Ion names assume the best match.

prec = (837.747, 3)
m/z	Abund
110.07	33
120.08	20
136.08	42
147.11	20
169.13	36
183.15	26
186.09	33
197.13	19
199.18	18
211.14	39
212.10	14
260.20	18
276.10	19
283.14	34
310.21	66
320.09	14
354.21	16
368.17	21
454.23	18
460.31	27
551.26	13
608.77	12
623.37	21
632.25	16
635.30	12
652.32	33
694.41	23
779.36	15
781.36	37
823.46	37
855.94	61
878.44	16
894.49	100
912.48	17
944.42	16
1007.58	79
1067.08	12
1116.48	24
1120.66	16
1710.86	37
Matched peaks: y1 (147.11), y2 (260.20), y4 (460.31), y5 (623.37), y6 (694.41), y7 (823.46), y8 (894.49), y9 (1007.58), y10 (1120.66), b3 (368.17), b6 (652.32), b7 (781.36), b8 (944.42), b10 (1116.48), b11++ (632.25), b6-NH3 (635.30), int. M(ox)Q (276.10), int. GDM(ox) (320.09), immonium H (110.07), immonium Y (136.08)
Shortlist: {"MVHNGIEYGDM(ox)QLIAEAYSLLK": 0.99}
Mods: oxidation on M11
Theoretical neutral mass: 2510.2185 Da
Intensity explained: 54%
Backbone bonds with an ion: 15 of 21
Stretches of unproven order: M1-H3, N4-I6, G9-D10, S19-L20

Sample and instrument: The peptides come from proteins digested with trypsin. MS2 spectra: HCD, acquired on Q Exactive.